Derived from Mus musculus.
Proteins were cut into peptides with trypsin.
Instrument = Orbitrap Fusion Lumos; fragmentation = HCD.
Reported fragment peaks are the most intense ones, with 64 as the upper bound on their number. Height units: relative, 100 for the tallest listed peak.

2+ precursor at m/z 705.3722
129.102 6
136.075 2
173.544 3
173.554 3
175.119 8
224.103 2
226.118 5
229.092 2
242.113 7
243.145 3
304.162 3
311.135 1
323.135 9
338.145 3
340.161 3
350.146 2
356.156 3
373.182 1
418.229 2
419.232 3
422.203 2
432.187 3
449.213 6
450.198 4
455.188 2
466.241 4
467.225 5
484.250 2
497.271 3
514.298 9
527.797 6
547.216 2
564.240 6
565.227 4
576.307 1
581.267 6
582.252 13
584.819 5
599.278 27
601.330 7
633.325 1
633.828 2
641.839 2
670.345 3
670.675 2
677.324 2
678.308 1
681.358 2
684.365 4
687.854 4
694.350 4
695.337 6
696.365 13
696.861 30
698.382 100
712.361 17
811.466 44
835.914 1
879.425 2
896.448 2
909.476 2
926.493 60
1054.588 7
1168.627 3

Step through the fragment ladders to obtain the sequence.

From precursor m/z 705.3722 and charge 2+, the neutral mass comes to 1408.730 Da.

y series, read from the C-terminus, beginning at water plus a proton (19.018):
y1 175.119: +156.101 = R
y2 304.162: +129.043 = E
y4 514.298: +210.136 = a gap that could be L/I + P
y5 601.330: +87.032 = S
y6 698.382: +97.052 = P
y7 811.466: +113.084 = L/I
y8 926.493: +115.027 = D
y9 1054.588: +128.095 = K
y10 1168.627: +114.039 = N
End of the y ladder to MH+: 241.11 = an unresolved gap

b ladder (N-terminus first), start = proton (1.007):
b ion 242.113: +241.106 = an unresolved gap
b ion 356.156: +114.043 = N
b ion 484.250: +128.094 = K
b ion 599.278: +115.028 = D
b ion 712.361: +113.083 = L/I
b ion 896.448: +184.087 = a gap that could be P + S

These steps get as far as [241.106]NKDLPS[210.136]ER, leaving the gaps open. Mass does not tell L from I, so L stands for either.

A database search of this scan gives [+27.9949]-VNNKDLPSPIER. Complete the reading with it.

241.106: [+27.9949]-VN, 241.106 by calculation
210.136: PI, 210.137 by calculation
The whole peptide comes to 1408.731 Da, against 1408.730 measured.

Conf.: 0.90
Peak annotations:
mz,ion
175.119,y1
224.103,b2-H2O
229.092,NN internal
242.113,b2
243.145,NK internal
304.162,y2
338.145,b3-H2O
356.156,b3
466.241,b4-H2O
467.225,b4-NH3
484.250,b4
497.271,y4-NH3
514.298,y4
527.797,y9++
576.307,y10-NH3++
581.267,b5-H2O
582.252,b5-NH3
584.819,y10++
599.278,b5
601.330,y5
633.325,y11-NH3++
633.828,y11-NH3++ 13C
641.839,y11++
681.358,y6-NH3
684.365,a6
694.350,b6-H2O
695.337,b6-NH3
696.365,p-H2O++
696.861,p-NH3++
698.382,y6
712.361,b6
811.466,y7
879.425,b8-NH3
896.448,b8
926.493,y8
1054.588,y9
1168.627,y10